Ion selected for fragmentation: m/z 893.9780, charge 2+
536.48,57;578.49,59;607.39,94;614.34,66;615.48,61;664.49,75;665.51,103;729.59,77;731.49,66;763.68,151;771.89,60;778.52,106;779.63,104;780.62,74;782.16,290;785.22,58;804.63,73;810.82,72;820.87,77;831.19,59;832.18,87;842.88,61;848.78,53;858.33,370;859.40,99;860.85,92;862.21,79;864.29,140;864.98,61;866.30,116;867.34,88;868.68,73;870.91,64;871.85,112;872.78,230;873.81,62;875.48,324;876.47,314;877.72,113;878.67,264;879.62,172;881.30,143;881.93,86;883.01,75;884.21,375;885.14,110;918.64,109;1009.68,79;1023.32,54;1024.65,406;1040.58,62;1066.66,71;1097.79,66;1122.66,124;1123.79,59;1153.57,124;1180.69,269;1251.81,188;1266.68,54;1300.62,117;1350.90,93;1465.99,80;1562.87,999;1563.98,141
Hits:
* SHPDVAGVFVLSGFLNK (firm, 99%)
Theoretical neutral mass: 1785.9414 Da; Precursor error: +0.0 ppm; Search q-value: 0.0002; Precursor neutral mass: 1785.941 Da
Identified fragments: y5 (578.49); b6 (607.39); b7 (664.49); y6 (665.51); y7 (778.52); y15²⁺ (782.16); b10 (1009.68); y9 (1024.65); b11 (1122.66); y11 (1180.69); y12 (1251.81); b13 (1266.68); y13 (1350.90); y14 (1465.99); y15 (1562.87); y15+i (1563.98)

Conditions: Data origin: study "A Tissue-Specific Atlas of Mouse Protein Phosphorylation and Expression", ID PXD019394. The specimen is from Mus musculus. Sample conditions: run type: fraction series; material: brain; extract: whole proteome, in-gel tryptic digest; fraction: 11. Cleavage enzyme: trypsin. Mass spectrometer: LTQ Orbitrap. Fragmentation method: CID. MS2 resolution: low (0.5 m/z tolerance).